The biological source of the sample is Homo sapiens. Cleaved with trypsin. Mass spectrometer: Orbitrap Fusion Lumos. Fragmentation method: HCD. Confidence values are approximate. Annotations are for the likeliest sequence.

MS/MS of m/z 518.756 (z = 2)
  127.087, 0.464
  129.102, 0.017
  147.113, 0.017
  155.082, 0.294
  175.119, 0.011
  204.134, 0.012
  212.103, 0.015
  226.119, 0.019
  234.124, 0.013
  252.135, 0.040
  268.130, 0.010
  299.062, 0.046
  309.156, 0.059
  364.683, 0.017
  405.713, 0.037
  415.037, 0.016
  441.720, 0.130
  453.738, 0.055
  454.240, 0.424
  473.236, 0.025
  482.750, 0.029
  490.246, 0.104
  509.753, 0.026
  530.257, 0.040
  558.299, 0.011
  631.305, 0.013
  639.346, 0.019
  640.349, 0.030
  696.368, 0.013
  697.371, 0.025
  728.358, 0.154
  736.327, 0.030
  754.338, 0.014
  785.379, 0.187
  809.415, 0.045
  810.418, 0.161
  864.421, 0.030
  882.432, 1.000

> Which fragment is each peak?
127.087  a_2
129.102  y_1-H2O
147.113  y_1
155.082  b_2
212.103  internal-GPG
234.124  b_3-H2O
252.135  b_3
309.156  b_4
364.683  y_8^2+
441.720  y_10^2+
473.236  y_5
490.246  y_11^2+
509.753  parent-H2O^2+
530.257  y_6
631.305  y_7
728.358  y_8
785.379  y_9
864.421  y_10-H2O
882.432  y_10

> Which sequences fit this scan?
GPPGPTGPGGDK
Confidence: near certain, 99%

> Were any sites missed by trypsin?
None present.

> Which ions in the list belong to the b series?
b2, b3 and b4.

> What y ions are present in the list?
y1, y5, y6, y7, y8, y9, y10 and y11.